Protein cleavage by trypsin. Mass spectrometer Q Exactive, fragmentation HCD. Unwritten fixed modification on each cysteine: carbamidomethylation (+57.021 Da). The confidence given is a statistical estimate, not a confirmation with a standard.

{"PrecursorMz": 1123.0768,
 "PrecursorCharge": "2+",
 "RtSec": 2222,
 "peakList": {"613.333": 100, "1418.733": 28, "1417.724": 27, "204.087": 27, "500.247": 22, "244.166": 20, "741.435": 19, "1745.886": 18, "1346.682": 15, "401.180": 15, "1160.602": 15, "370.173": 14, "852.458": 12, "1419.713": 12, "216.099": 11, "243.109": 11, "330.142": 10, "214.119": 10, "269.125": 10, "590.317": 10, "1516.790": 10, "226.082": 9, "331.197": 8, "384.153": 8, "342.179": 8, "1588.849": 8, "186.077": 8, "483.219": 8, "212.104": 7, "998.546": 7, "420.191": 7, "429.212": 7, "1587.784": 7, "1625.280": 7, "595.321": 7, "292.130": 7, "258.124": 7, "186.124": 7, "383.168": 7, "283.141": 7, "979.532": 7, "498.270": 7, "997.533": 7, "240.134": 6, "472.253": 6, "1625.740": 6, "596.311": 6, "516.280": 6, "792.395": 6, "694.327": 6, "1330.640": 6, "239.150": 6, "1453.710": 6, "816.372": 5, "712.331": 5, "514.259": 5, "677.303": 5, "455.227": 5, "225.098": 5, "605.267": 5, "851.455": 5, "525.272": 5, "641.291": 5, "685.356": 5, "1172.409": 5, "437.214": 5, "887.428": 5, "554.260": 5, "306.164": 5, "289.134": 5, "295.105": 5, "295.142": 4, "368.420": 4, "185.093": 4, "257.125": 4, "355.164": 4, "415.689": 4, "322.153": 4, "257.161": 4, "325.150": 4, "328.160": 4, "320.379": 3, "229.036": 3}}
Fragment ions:
- y2 +PK, 244.166
- y3 +S, 331.197
- y5 +GQ, 516.280
- y6 +P, 613.333
- y7 +K, 741.435
- y9 +QQ, 997.533
- y10 +Y, 1160.602
- y11 +W, 1346.682
- y12 +A, 1417.724
- y13 +V, 1516.790
- y16 +GTA, 1745.886
- b4, 401.180
- b5 +V, 500.247
- y5-18, 498.270
- y6-18, 595.321
- y6-17, 596.311
- y8-17, 852.458
- y9-18, 979.532
- b3-18, 269.125
- b4-18, 383.168
- b4-17, 384.153
- b5-17, 483.219
- b7-17, 641.291
- b8-17, 712.331
- a5, 472.253
- SP internal, 185.093
- NV-28 internal, 186.124
- NV internal, 214.119
- SQ internal, 216.099
- QN internal, 243.109
- QQ internal, 257.125
- QK internal, 257.161
- AW internal, 258.124
- PGQ internal, 283.141
- YQ internal, 292.130
- SQN internal, 330.142
- QNV internal, 342.179
- PGQS internal, 370.173
- YQQ internal, 420.191
- SQNV internal, 429.212
- y12 isotope, 1418.733
First choice: ASQNVGTAVAWYQQKPGQSPK, secure
Mods: none | Molecular formula: C99H153N29O31 | Theoretical neutral mass: 2244.1287 Da | Matched intensity: 66% | Bonds covered: 12 of 20 | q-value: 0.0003